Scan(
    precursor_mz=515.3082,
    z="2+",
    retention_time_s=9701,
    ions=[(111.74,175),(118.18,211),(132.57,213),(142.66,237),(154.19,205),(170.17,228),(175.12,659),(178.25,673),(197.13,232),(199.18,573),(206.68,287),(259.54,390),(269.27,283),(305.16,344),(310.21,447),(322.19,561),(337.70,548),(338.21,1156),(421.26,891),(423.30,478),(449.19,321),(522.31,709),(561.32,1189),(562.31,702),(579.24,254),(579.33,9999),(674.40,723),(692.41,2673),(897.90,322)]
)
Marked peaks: 175.12 is y1 +R; 322.19 is y2 +F; 421.26 is y3 +V; 522.31 is y4 +T; 579.33 is y5 +G; 692.41 is y6 +I; 338.21 is b3 +[Gln->pyro-Glu]-QLL; 305.16 is y2-NH3; 561.32 is y5-H2O; 674.40 is y6-H2O; 337.70 is y6-H2O^2+; 197.13 is a2; 310.21 is a3
Top hit: [Gln->pyro-Glu]-QLLIGTVFR
Assignment confidence: confident, 99%
Elemental formula: C49H80N12O12 | Calculated monoisotopic mass: 1028.6019 Da | Mass error: -0.0 ppm | Backbone bonds with an ion: 6 of 8 | Measured neutral mass: 1028.602 Da | Order taken from the database: Q1-L3

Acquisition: Taxonomy: Caenorhabditis elegans. The study asks how two protective Pseudomonas isolates from the natural C. elegans microbiota change the host proteome. Wild-type worms were raised on peptone-free medium plates with lawns of P. lurida MYb11, P. fluorescens MYb115 or the control E. coli OP50, and were harvested as young adults, with four biological replicates per diet. Experimental condition: material: whole body; genotype: wild type; treatment: Pseudomonas lurida MYb11; time: 12 h post L4 (young adult); medium: peptone-free medium plates. The sample was digested using trypsin. These are HCD spectra acquired on Orbitrap Fusion Lumos.